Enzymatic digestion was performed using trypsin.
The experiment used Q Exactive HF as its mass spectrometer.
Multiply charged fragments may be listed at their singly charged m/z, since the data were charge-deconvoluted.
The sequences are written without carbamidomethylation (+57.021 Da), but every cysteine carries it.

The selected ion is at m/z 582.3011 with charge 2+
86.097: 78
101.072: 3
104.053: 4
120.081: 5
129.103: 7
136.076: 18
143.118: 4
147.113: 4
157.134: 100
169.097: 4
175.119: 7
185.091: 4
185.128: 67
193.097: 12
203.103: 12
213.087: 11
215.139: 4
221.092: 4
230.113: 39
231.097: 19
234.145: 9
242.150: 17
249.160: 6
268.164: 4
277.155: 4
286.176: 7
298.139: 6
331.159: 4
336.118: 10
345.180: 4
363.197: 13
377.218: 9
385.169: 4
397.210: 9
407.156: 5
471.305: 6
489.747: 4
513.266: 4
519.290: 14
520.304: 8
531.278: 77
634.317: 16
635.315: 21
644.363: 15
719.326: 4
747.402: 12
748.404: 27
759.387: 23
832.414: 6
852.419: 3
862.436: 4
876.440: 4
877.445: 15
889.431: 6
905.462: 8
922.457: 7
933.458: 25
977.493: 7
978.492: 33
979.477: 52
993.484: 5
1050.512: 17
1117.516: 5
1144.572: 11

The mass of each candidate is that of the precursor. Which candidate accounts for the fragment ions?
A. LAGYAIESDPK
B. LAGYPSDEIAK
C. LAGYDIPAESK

The peptide is LAGYDIPAESK (C).

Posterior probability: 0.99
Peak identities: 147.113 y1; 234.145 y2; 531.278 y5; 644.363 y6; 759.387 y7; 922.457 y8; 979.477 y9; 1050.512 y10; 185.128 b2; 242.150 b3; 129.103 y1-H2O; 345.180 y3-H2O; 513.266 y5-H2O; 157.134 a2; 169.097 int. PA; 193.097 int. GY-CO; 221.092 int. GY; 298.139 int. PAE; 336.118 int. GYD; 385.169 int. PAES; 397.210 int. DIPA; 407.156 int. AGYD; 86.097 L/I immonium; 136.076 Y immonium